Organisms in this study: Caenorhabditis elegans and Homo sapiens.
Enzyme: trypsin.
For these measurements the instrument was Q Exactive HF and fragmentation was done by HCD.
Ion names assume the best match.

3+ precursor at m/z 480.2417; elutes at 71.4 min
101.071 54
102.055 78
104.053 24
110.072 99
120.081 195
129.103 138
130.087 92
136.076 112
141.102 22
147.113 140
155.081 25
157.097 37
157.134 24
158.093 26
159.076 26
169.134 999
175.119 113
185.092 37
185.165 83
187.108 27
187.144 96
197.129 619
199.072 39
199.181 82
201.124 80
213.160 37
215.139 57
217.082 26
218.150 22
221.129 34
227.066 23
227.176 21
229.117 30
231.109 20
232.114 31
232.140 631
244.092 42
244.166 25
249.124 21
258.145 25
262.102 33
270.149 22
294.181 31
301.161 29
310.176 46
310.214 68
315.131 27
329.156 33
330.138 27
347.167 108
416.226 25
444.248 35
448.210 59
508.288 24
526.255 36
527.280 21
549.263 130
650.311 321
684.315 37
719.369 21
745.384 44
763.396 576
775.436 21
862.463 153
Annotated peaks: 147.11 y1 | 310.18 y2 | 526.26 y4 | 684.32 y6 | 213.16 b2 | 527.28 b5 | 129.10 y1-H2O | 130.09 y1-NH3 | 448.21 y8-NH3++ | 185.17 a2 | 101.07 immonium Q | 102.06 immonium E | 136.08 immonium Y
Top hit: LVQDAVESASEYK, 90%
Modified residues: none
Theoretical neutral mass: 1437.6987 Da
Residues the ladder does not order: L1-V2, Q3-A5, V6-E7, S8-A9, S10-E11